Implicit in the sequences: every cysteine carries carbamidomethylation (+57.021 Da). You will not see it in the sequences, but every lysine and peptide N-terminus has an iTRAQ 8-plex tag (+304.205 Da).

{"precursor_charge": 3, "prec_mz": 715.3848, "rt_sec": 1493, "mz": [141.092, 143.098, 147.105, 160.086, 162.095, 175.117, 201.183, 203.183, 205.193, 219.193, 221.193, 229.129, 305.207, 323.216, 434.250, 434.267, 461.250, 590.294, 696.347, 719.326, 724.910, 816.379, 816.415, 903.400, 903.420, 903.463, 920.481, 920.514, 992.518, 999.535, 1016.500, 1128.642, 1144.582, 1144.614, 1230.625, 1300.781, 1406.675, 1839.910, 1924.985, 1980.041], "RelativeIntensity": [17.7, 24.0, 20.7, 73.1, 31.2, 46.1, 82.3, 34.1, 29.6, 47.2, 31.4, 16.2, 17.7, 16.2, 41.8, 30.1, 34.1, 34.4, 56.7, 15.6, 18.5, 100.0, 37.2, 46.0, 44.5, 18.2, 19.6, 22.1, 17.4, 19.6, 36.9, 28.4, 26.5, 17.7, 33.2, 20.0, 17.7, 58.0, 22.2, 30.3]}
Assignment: EFDKLSPEESQAR, 99%
Mods: only the fixed ones; Precursor mass error: -2.1 ppm; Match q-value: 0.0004; Protein: Reticulocalbin-3 (Rcn3, Q8BH97); Measured neutral mass: 2143.133 Da
Interpreted peaks: y_1 175.117 | y_2-NH3 229.129 | b_1 434.250 | y_4 461.250 | y_5 590.294 | b_3 696.347 | y_6 719.326 | y_10^2 724.910 | y_7 816.379 | y_8 903.420 | y_9 1016.500 | b_4 1128.642

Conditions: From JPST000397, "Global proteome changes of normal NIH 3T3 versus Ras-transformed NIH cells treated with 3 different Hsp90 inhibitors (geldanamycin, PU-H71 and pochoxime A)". Sample organism: Mus musculus. Experimental condition: material: cultured fibroblast cells; time: 24 h treatment; medium: DMEM with 10% fetal bovine serum; mixed in run: normal NIH-3T3 and Ras-transformed NIH-3T3 cells treated with vehicle (DMSO), geldanamycin, PU-H71 or pochoxime A. Proteins were digested with trypsin. Instrument of acquisition: TripleTOF 5600.